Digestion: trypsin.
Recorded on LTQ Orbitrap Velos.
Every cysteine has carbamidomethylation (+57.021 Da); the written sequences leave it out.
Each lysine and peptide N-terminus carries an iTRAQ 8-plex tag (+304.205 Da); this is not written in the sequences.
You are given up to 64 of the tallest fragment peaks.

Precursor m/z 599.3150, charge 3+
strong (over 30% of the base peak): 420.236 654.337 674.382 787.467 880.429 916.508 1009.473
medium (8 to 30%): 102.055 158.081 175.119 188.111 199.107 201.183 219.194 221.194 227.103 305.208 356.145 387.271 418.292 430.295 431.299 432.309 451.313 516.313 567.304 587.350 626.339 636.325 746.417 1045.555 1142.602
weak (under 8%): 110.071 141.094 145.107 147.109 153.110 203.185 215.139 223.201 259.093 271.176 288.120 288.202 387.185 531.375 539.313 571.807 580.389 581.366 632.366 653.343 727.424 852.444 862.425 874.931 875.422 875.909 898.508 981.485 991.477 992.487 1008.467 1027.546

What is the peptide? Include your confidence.
1. DFSPEEISAQ(+0.98)VLR (almost certain)

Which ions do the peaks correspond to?
102.055 is imm. E, 175.119 is y1, 199.107 is internal-PE-CO, 227.103 is internal-PE, 259.093 is internal-EE, 271.176 is y2-NH3, 288.120 is internal-SAQ(+0.98), 288.202 is y2, 356.145 is internal-PEE, 387.185 is internal-SAQ(+0.98)V, 387.271 is y3, 420.236 is b1, 516.313 is y4, 539.313 is a2, 567.304 is b2, 571.807 is y10(2+), 587.350 is y5, 626.339 is a3, 636.325 is b3-H2O, 654.337 is b3, 674.382 is y6, 787.467 is y7, 852.444 is a5, 862.425 is b5-H2O, 880.429 is b5, 898.508 is y8-H2O, 916.508 is y8, 981.485 is a6, 991.477 is b6-H2O, 992.487 is b6-H2O+i, 1009.473 is b6, 1027.546 is y9-H2O, 1045.555 is y9, 1142.602 is y10

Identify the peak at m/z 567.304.
The peak at m/z 567.304 is assigned to b2, which represents the first 2 residues (DF), charge 1+.

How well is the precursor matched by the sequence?
The theoretical m/z is 599.3175, which gives an error of -4.2 ppm.

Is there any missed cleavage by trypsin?
Missed sites: 0.

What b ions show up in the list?
b1, b2, b3, b5 and b6.